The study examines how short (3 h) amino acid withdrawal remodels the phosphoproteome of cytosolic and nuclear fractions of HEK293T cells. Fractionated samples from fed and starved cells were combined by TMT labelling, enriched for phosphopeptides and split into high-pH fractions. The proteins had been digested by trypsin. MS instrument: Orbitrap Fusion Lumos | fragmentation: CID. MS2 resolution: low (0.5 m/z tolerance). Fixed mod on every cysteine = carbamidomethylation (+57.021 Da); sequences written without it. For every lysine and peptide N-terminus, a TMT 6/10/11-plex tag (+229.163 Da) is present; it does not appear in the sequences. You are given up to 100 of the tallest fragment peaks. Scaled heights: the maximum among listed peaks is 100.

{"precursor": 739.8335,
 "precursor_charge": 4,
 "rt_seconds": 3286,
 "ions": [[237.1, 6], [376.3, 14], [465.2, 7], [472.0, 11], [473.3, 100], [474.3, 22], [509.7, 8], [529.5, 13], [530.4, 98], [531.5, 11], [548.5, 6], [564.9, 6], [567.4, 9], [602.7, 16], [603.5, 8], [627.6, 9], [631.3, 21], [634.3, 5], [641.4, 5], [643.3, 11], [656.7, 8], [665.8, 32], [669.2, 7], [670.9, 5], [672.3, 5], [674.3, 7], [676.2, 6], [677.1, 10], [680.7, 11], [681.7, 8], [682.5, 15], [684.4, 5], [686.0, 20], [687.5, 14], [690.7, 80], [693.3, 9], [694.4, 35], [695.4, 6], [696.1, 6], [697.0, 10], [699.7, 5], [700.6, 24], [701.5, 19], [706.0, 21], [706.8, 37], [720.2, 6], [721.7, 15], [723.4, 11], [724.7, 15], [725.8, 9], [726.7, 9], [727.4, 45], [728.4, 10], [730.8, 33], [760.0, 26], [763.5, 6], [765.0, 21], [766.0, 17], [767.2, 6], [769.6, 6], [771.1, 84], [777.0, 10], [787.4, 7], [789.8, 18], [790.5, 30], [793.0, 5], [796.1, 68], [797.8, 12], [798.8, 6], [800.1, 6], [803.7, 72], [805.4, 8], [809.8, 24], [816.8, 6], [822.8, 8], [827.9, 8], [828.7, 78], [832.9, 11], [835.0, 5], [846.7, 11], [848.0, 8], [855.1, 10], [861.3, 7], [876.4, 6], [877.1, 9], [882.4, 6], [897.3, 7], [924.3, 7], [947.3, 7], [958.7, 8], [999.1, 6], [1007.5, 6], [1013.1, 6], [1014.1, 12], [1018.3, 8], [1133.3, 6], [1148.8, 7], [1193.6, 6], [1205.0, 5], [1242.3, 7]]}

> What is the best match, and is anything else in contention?
DEEQSEADAGS[Phospho]GPPT[Phospho]PGPTTLGPK
Reliability: fairly confident
Lower-ranked matches: -

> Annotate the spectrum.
{"376.3": "y1", "473.3": "y2", "530.4": "y3", "643.3": "y4", "472.0": "y7^2", "765.0": "y13^2", "877.1": "y15^2", "603.5": "b3", "687.5": "y12-H3PO4^2", "694.4": "b12-H3PO4^2", "1007.5": "b18-H3PO4^2", "727.4": "y12-H2O^2 or y5-NH3", "531.5": "y3 M+1"}

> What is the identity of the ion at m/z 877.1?
m/z 877.1 is assigned as y15^2, that is, the last 15 residues (GSGPPTPGPTTLGPK), charge 2+.